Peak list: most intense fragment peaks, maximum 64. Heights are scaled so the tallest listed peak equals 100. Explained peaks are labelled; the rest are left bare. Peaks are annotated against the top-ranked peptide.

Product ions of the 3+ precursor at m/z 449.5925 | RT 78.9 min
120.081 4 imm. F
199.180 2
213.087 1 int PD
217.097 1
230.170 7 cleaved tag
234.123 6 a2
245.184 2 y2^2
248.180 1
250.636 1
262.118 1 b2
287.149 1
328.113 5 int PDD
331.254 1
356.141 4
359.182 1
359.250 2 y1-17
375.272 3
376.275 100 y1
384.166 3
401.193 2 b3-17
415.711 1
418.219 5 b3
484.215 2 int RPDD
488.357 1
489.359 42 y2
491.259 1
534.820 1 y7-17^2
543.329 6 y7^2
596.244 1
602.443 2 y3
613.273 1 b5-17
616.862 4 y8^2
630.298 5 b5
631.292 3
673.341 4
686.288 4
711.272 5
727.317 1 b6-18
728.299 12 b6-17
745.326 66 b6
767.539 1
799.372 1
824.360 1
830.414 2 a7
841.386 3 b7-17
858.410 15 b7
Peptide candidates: {"NFRPDDLIK[+229.1629]": "99%"}
Calculated mass: 1345.7557 Da | Precursor neutral mass: 1345.756 Da | Stretches of unproven order: P4-D5

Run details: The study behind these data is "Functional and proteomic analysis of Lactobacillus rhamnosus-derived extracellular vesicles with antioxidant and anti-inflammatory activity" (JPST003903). This one is from Lacticaseibacillus rhamnosus. Sample conditions: strain: BS-Pro-8 (KCTC 15876BP); material: bacterial vesicles (extracellular vesicles and cell-derived vesicles, pooled); method: TMT 6-plex, nano-LC C18, Orbitrap Exploris 480; tmt channels: extracellular vesicles and cell-derived vesicles. The protease here was trypsin. Peptides were fragmented with HCD.